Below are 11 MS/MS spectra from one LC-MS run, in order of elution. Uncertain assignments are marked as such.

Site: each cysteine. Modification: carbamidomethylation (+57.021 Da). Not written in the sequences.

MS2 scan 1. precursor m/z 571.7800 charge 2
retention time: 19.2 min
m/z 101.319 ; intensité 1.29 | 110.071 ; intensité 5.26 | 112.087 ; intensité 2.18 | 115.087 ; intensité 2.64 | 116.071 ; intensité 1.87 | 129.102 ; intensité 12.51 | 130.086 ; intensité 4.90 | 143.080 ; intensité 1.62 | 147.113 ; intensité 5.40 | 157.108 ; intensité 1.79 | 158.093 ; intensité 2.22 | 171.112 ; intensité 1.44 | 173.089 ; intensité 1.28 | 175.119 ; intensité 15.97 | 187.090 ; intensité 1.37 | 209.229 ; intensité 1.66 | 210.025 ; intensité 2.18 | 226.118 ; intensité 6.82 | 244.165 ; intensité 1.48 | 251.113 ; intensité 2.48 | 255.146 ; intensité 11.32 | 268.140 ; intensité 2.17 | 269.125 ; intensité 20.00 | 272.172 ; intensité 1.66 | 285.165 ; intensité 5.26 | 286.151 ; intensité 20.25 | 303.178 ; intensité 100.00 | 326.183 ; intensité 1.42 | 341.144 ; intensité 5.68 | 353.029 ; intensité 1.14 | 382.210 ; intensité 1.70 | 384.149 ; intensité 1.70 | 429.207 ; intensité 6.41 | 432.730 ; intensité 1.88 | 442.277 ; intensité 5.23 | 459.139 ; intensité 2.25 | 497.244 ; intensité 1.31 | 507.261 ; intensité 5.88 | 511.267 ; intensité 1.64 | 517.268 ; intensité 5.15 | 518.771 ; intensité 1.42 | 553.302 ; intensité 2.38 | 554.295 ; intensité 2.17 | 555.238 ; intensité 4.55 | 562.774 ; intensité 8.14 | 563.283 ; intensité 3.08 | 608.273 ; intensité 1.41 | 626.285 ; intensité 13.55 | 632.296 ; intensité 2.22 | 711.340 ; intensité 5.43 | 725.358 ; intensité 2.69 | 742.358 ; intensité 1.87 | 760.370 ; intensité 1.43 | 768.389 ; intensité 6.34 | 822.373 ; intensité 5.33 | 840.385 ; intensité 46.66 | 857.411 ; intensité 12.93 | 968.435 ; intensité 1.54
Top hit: ERPQDVDQR
Confidence: near certain
Mods: none
Intensity explained: 76%
Backbone bonds with an ion: 8 of 8
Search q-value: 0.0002
Explained peaks:
m/z 112.087: imm(R-NH3)
m/z 157.108: y1-H2O
m/z 158.093: y1-NH3
m/z 175.119: y1
m/z 226.118: int PQ
m/z 268.140: b2-H2O
m/z 269.125: b2-NH3
m/z 285.165: y2-H2O
m/z 286.151: b2
m/z 303.178: y2
m/z 341.144: int PQD
m/z 429.207: y7^2
m/z 497.244: int RPQD
m/z 507.261: y8^2
m/z 511.267: b4
m/z 517.268: y4
m/z 555.238: int PQDVD
m/z 562.774: precursor-H2O^2
m/z 608.273: b5-H2O
m/z 626.285: b5
m/z 632.296: y5
m/z 725.358: b6
m/z 742.358: y6-H2O
m/z 760.370: y6
m/z 822.373: b7-H2O
m/z 840.385: b7
m/z 857.411: y7
m/z 968.435: b8

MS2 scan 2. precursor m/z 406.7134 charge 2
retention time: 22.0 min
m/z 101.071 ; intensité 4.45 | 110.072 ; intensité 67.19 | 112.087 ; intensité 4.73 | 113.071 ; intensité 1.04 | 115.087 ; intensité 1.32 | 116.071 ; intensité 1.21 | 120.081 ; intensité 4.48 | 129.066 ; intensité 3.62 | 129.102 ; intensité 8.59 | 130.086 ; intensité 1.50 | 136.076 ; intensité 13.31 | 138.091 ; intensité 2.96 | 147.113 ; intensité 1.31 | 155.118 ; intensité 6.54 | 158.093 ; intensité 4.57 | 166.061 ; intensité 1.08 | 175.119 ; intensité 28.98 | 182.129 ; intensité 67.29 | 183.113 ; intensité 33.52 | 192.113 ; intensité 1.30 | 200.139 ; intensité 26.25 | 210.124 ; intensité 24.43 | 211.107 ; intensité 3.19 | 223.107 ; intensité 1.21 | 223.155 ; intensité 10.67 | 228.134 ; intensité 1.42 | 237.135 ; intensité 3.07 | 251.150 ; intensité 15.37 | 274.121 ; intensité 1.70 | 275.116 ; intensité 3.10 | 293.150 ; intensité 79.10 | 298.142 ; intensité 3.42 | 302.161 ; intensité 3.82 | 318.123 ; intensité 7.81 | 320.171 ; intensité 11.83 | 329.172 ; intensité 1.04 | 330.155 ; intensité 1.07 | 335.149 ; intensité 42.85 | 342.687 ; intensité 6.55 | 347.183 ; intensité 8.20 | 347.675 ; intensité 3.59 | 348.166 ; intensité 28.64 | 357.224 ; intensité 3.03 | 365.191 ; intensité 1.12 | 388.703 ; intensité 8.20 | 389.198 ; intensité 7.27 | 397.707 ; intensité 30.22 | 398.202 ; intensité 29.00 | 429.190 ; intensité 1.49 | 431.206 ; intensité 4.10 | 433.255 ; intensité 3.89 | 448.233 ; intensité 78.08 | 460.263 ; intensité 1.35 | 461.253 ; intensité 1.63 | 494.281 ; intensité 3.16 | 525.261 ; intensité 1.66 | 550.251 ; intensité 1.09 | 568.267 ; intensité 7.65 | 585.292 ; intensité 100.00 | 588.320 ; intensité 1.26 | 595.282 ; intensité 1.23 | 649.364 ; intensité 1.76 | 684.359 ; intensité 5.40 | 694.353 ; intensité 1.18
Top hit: GLGHSWR
Confidence: toss-up
Explained peaks:
m/z 110.072: imm(H)
m/z 112.087: imm(R-NH3)
m/z 158.093: y1-NH3
m/z 175.119: y1
m/z 200.139: a3
m/z 210.124: b3-H2O
m/z 228.134: b3
m/z 274.121: int SW
m/z 293.150: y4^2
m/z 347.183: b4-H2O
m/z 365.191: b4
m/z 397.707: precursor-H2O^2
m/z 398.202: precursor-NH3^2
m/z 431.206: y3-NH3
m/z 448.233: y3
m/z 568.267: y4-NH3
m/z 585.292: y4

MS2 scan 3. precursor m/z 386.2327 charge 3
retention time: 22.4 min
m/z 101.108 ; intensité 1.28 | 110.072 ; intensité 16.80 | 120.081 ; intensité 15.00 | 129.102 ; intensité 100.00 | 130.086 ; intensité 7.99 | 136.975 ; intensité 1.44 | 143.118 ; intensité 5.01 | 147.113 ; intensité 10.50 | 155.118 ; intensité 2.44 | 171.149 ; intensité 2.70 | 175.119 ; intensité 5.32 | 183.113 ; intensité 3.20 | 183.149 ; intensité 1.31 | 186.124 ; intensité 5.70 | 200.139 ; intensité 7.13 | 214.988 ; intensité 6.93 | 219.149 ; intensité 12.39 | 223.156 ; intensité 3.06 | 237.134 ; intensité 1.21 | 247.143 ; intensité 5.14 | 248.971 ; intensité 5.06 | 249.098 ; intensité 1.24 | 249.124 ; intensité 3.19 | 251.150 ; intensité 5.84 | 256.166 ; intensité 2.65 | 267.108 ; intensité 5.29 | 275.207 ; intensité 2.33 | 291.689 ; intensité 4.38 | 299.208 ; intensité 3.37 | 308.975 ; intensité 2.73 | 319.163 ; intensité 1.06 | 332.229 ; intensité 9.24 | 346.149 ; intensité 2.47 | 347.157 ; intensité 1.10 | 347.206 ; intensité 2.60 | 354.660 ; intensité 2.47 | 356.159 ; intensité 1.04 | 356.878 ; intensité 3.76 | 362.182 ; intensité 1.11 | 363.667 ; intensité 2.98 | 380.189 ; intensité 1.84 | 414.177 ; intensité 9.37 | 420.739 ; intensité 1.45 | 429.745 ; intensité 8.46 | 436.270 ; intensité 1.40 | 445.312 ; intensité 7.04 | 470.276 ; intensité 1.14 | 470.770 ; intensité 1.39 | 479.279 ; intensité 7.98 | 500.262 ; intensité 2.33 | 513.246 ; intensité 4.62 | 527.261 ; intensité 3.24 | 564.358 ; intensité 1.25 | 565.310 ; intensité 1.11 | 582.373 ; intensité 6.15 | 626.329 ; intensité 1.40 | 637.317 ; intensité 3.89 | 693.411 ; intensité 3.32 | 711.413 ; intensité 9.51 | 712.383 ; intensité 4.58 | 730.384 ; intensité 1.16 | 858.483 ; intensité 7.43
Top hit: AKVFEHIGKK
Confidence: near certain
Mods: none
Intensity explained: 71%
Backbone bonds with an ion: 8 of 9
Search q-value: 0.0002
Explained peaks:
m/z 101.108: imm(K)
m/z 110.072: imm(H)
m/z 120.081: imm(F)
m/z 129.102: y1-H2O
m/z 130.086: y1-NH3
m/z 147.113: y1
m/z 183.113: b2-NH3
m/z 200.139: b2
m/z 275.207: y2
m/z 291.689: y5^2
m/z 299.208: b3
m/z 332.229: y3
m/z 347.206: y6-H2O^2
m/z 414.177: int FEH
m/z 420.739: y7-H2O^2
m/z 429.745: y7^2
m/z 436.270: int HIGK
m/z 445.312: y4
m/z 470.276: y8-H2O^2
m/z 470.770: y8-NH3^2
m/z 479.279: y8^2
m/z 513.246: int VFEH
m/z 527.261: int FEHI
m/z 582.373: y5
m/z 693.411: y6-H2O
m/z 711.413: y6
m/z 712.383: b6
m/z 858.483: y7

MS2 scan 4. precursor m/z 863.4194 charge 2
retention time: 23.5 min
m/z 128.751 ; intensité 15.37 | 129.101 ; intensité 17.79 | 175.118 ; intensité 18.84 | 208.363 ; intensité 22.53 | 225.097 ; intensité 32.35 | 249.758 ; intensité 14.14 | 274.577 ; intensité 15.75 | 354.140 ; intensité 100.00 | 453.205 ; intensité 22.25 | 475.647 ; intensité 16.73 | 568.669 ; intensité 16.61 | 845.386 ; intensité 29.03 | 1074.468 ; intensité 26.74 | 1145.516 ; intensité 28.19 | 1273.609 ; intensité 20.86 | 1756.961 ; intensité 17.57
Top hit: SHEVKAEGYEVAHGGR
Confidence: very likely
Mods: none
Intensity explained: 60%
Backbone bonds with an ion: 6 of 15
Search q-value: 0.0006
Explained peaks:
m/z 175.118: y1
m/z 225.097: b2
m/z 354.140: b3
m/z 453.205: b4
m/z 1074.468: y10
m/z 1145.516: y11
m/z 1273.609: y12

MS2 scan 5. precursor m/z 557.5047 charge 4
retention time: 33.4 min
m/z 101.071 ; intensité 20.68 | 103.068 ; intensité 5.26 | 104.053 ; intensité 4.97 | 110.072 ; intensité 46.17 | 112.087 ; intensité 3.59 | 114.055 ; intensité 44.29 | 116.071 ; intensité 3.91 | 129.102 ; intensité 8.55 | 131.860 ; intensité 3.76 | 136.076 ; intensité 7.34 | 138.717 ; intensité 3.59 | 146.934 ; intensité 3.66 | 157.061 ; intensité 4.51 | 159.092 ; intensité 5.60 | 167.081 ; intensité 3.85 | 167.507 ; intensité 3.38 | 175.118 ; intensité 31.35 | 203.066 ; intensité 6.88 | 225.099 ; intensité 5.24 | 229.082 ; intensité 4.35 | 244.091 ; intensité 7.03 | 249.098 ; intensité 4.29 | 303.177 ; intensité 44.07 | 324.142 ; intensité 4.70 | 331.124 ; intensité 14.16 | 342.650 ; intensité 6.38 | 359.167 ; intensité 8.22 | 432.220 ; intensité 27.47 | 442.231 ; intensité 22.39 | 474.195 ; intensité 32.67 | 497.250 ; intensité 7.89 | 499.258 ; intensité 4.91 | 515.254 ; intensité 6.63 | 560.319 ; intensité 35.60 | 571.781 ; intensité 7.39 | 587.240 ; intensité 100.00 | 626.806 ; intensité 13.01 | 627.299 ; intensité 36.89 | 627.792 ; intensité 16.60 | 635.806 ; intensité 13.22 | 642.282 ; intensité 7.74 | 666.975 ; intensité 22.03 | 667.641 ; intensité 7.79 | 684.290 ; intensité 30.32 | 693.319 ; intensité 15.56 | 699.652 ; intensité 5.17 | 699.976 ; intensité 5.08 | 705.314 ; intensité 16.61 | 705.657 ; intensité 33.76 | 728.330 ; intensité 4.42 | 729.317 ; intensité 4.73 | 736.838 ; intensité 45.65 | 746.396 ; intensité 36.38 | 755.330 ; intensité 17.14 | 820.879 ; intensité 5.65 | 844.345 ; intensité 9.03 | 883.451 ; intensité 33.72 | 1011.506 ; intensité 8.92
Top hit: (+42.01)-ADSRDPASDQMQHWKEQR
Confidence: near certain
Mods: acetylation on the N-terminus
Intensity explained: 84%
Backbone bonds with an ion: 15 of 17
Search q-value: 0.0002
Explained peaks:
m/z 101.071: imm(Q)
m/z 104.053: imm(M)
m/z 110.072: imm(H)
m/z 112.087: imm(R-NH3)
m/z 114.055: b1
m/z 159.092: imm(W)
m/z 175.118: y1
m/z 203.066: int DS
m/z 229.082: b2
m/z 244.091: int DQ
m/z 303.177: y2
m/z 331.124: int SDQ
m/z 342.650: b6^2
m/z 359.167: int DSR
m/z 432.220: y3
m/z 442.231: y6^2
m/z 474.195: int DSRD
m/z 497.250: y7-H2O^2
m/z 560.319: y4
m/z 571.781: y8^2
m/z 587.240: b5
m/z 626.806: y9-H2O^2
m/z 627.299: y9-NH3^2
m/z 635.806: y9^2
m/z 642.282: b16^3
m/z 666.975: y16^3
m/z 684.290: b6
m/z 693.319: y10^2
m/z 705.314: y17^3
m/z 728.330: y11-NH3^2
m/z 736.838: y11^2
m/z 746.396: y5
m/z 755.330: b7
m/z 820.879: y13^2
m/z 883.451: y6
m/z 1011.506: y7

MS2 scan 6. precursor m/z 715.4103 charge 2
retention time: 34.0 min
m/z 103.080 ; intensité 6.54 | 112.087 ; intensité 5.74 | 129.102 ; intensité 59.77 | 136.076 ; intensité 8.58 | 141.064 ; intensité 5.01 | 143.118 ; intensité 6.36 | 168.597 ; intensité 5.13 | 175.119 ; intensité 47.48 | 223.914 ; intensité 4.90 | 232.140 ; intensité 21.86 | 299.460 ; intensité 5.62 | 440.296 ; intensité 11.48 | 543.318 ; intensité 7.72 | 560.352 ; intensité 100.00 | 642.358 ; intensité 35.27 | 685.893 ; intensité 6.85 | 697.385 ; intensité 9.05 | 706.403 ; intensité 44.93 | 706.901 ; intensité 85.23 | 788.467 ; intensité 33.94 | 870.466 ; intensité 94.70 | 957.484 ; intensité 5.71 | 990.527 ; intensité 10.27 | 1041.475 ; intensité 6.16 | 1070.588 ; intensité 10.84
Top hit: VALRSDLDSLKGR
Confidence: near certain
Mods: none
Intensity explained: 81%
Backbone bonds with an ion: 6 of 12
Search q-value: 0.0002
Explained peaks:
m/z 112.087: imm(R-NH3)
m/z 143.118: a2
m/z 175.119: y1
m/z 232.140: y2
m/z 440.296: b4
m/z 543.318: y5-NH3
m/z 560.352: y5
m/z 642.358: b6
m/z 706.403: precursor-H2O^2
m/z 706.901: precursor-NH3^2
m/z 788.467: y7
m/z 870.466: b8
m/z 990.527: y9
m/z 1070.588: b10

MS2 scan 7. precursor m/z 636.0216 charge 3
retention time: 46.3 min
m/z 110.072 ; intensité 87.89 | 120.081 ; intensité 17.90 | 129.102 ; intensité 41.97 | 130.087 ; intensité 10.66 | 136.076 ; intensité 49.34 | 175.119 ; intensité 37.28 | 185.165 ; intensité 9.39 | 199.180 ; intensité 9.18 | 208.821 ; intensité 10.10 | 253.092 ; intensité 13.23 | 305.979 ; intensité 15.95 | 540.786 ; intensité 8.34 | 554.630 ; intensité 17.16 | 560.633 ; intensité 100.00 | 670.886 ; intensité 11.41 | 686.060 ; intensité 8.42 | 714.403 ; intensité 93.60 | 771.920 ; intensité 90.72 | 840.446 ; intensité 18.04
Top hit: LLHDSGLNVVVLEARDR
Confidence: very likely
Mods: none
Intensity explained: 71%
Backbone bonds with an ion: 5 of 16
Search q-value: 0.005
Explained peaks:
m/z 110.072: imm(H)
m/z 175.119: y1
m/z 199.180: a2
m/z 253.092: int HD
m/z 560.633: y15^3
m/z 670.886: y12^2
m/z 714.403: y13^2
m/z 771.920: y14^2
m/z 840.446: y15^2

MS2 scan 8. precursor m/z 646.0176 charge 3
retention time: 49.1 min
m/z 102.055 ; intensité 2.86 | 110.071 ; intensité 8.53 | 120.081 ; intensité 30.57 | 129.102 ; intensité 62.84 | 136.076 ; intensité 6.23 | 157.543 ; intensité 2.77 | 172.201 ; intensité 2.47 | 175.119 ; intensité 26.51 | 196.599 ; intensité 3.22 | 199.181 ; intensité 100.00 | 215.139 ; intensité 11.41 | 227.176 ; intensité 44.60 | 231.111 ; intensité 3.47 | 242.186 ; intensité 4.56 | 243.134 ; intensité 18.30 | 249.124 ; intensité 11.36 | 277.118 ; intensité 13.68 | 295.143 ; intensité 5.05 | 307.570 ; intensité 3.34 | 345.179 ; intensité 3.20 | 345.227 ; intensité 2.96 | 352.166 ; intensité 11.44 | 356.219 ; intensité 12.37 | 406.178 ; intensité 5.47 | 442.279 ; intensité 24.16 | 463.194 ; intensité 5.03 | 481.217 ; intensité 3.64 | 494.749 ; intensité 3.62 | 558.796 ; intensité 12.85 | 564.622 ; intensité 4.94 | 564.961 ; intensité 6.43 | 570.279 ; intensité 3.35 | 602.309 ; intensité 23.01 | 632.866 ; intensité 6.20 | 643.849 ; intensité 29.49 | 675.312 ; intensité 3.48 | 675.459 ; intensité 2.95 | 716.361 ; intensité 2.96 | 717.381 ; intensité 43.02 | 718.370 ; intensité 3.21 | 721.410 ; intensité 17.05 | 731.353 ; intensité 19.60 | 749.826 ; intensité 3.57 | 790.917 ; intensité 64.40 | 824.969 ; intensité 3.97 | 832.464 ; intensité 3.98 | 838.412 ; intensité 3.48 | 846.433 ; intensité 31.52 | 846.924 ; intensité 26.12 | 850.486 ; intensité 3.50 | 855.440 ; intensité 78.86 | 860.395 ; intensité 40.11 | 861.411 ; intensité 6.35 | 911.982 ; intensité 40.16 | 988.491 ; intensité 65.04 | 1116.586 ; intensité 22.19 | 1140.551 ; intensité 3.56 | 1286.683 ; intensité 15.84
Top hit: ILEFFGLKKEECPAVR
Confidence: near certain
Mods: only the fixed ones
Intensity explained: 82%
Backbone bonds with an ion: 13 of 15
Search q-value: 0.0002
Explained peaks:
m/z 102.055: imm(E)
m/z 120.081: imm(F)
m/z 175.119: y1
m/z 199.181: a2
m/z 215.139: int LE-CO
m/z 227.176: b2
m/z 242.186: int LK
m/z 243.134: int LE
m/z 249.124: int EF-CO
m/z 277.118: int EF
m/z 295.143: int FF
m/z 345.227: y3
m/z 352.166: int FFG
m/z 356.219: b3
m/z 442.279: y4
m/z 494.749: y8^2
m/z 558.796: y9^2
m/z 602.309: y5
m/z 643.849: y11^2
m/z 717.381: y12^2
m/z 731.353: y6
m/z 790.917: y13^2
m/z 846.433: y14-H2O^2
m/z 846.924: y14-NH3^2
m/z 855.440: y14^2
m/z 860.395: y7
m/z 911.982: y15^2
m/z 988.491: y8
m/z 1116.586: y9
m/z 1286.683: y11

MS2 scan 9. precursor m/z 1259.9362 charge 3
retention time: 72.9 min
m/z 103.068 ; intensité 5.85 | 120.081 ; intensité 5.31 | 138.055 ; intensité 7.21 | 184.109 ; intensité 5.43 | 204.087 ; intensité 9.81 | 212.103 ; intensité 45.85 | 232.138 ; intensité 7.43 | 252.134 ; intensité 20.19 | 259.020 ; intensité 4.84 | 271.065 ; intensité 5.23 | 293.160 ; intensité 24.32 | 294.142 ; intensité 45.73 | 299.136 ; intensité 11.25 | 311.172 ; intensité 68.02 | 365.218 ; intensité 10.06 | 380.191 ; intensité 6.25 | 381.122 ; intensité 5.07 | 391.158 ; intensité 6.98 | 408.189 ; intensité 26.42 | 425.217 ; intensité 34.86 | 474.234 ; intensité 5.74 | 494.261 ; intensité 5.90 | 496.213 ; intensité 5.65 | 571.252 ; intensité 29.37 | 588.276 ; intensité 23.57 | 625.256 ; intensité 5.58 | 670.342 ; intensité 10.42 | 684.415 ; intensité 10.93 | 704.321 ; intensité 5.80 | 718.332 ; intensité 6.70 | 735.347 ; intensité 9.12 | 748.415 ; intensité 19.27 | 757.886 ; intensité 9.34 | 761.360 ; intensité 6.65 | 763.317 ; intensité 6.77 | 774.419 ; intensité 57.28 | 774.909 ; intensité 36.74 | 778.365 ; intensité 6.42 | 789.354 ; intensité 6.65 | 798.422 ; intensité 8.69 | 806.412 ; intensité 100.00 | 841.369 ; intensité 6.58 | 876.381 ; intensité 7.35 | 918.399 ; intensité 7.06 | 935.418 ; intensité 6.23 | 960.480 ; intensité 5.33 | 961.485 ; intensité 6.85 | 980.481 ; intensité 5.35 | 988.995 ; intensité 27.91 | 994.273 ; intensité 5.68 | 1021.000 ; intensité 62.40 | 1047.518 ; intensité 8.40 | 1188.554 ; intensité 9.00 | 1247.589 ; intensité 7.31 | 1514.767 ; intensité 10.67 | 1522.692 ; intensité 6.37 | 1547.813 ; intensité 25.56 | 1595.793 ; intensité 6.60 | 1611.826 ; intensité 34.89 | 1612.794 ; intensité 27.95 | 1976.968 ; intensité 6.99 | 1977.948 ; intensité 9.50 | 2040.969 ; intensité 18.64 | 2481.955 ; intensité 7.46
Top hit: NPVNYFAEVEQIAFDPSNMPPGIEASPDKM(+15.99)LQGR
Confidence: very likely
Mods: oxidation on M30
Intensity explained: 77%
Backbone bonds with an ion: 14 of 33
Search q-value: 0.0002
Explained peaks:
m/z 120.081: imm(F)
m/z 184.109: a2
m/z 212.103: b2
m/z 232.138: y2
m/z 252.134: int PPG
m/z 293.160: b3-H2O
m/z 294.142: b3-NH3
m/z 299.136: int PSN
m/z 311.172: b3
m/z 365.218: int PPGI
m/z 408.189: b4-NH3
m/z 425.217: b4
m/z 474.234: int PVNY
m/z 494.261: int PPGIE
m/z 571.252: b5-NH3
m/z 588.276: b5
m/z 684.415: y6-CH4SO
m/z 718.332: b6-NH3
m/z 735.347: b6
m/z 748.415: y6
m/z 757.886: y14^2
m/z 774.419: y15-CH4SO^2
m/z 789.354: b7-NH3
m/z 806.412: y15^2
m/z 918.399: b8-NH3
m/z 935.418: b8
m/z 960.480: y8
m/z 988.995: y19-CH4SO^2
m/z 1021.000: y19^2
m/z 1047.518: y9
m/z 1247.589: y11
m/z 1514.767: y14
m/z 1547.813: y15-CH4SO
m/z 1595.793: y29^2
m/z 1611.826: y15
m/z 2040.969: y19

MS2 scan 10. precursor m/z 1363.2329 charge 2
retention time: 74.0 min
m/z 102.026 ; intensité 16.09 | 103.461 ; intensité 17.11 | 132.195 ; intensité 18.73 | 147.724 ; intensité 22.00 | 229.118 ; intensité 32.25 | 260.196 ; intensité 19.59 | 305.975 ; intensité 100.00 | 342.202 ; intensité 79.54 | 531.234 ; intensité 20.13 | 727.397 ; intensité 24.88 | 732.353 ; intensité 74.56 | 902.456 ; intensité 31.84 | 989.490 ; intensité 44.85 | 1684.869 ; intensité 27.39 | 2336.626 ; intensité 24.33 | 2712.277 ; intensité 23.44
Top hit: EVILSGGAINSPQLLMLSGIGNADDLK
Confidence: very likely
Mods: none
Intensity explained: 53%
Backbone bonds with an ion: 7 of 26
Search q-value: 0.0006
Explained peaks:
m/z 229.118: b2
m/z 260.196: y2
m/z 342.202: b3
m/z 727.397: b8
m/z 732.353: y7
m/z 902.456: y9
m/z 989.490: y10

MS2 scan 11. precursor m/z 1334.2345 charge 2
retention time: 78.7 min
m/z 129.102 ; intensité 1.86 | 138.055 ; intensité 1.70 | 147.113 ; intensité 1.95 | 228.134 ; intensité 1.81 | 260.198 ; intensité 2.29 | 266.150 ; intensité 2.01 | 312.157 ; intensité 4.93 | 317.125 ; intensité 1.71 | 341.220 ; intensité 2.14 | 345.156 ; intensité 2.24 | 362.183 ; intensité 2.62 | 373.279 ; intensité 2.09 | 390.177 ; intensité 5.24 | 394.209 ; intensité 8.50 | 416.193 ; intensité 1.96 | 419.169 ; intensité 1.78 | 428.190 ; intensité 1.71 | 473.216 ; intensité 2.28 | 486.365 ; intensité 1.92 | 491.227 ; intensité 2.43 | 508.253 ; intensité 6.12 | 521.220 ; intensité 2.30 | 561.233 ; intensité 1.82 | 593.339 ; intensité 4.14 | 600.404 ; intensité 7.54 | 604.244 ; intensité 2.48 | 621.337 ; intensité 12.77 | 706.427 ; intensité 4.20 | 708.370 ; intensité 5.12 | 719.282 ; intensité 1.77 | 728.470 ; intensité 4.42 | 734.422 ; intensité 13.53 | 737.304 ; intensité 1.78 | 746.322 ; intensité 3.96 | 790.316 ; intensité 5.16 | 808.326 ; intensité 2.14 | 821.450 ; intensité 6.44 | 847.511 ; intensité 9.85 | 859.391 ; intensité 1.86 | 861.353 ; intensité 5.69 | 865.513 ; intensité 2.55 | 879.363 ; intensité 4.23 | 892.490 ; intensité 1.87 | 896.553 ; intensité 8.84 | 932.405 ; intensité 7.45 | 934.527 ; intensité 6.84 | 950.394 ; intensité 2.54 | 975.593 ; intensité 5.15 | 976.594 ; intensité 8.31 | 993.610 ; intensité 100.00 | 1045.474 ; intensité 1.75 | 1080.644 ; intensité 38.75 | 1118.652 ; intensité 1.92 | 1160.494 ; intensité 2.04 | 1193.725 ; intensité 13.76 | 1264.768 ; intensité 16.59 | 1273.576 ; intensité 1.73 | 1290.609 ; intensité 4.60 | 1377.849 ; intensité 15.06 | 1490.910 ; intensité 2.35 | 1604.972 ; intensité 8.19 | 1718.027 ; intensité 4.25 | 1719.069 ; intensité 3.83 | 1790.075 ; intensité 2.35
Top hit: GFGGAMTDAAALNILALSPPAQNLLLK
Confidence: near certain
Mods: none
Intensity explained: 78%
Backbone bonds with an ion: 20 of 26
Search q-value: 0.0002
Explained peaks:
m/z 129.102: y1-H2O
m/z 147.113: y1
m/z 228.134: int LN
m/z 260.198: y2
m/z 266.150: int PPA
m/z 317.125: int GGAM
m/z 341.220: int LNI
m/z 362.183: a5
m/z 373.279: y3
m/z 390.177: b5
m/z 394.209: int PPAQ
m/z 486.365: y4
m/z 508.253: int PPAQN
m/z 521.220: b6
m/z 600.404: y5
m/z 604.244: b7-H2O
m/z 621.337: int PPAQNL
m/z 719.282: b8-H2O
m/z 728.470: y6
m/z 737.304: b8
m/z 790.316: b9-H2O
m/z 808.326: b9
m/z 861.353: b10-H2O
m/z 879.363: b10
m/z 896.553: y8
m/z 932.405: b11-H2O
m/z 950.394: b11
m/z 976.594: y9-NH3
m/z 993.610: y9
m/z 1045.474: b12-H2O
m/z 1080.644: y10
m/z 1160.494: b13-NH3
m/z 1193.725: y11
m/z 1264.768: y12
m/z 1273.576: b14-NH3
m/z 1290.609: b14
m/z 1377.849: y13
m/z 1490.910: y14
m/z 1604.972: y15
m/z 1718.027: y16

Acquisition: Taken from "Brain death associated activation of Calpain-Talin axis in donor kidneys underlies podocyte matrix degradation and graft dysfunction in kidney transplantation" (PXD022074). The sample material stems from Homo sapiens. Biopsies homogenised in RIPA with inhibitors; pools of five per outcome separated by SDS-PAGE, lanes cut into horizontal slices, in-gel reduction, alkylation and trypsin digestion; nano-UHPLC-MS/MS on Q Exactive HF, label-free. Sample details: run type: fraction series; material: kidney cortex biopsy, pooled; fraction: gel slice 12. Peptides were produced with trypsin as the protease. MS instrument: Q Exactive HF.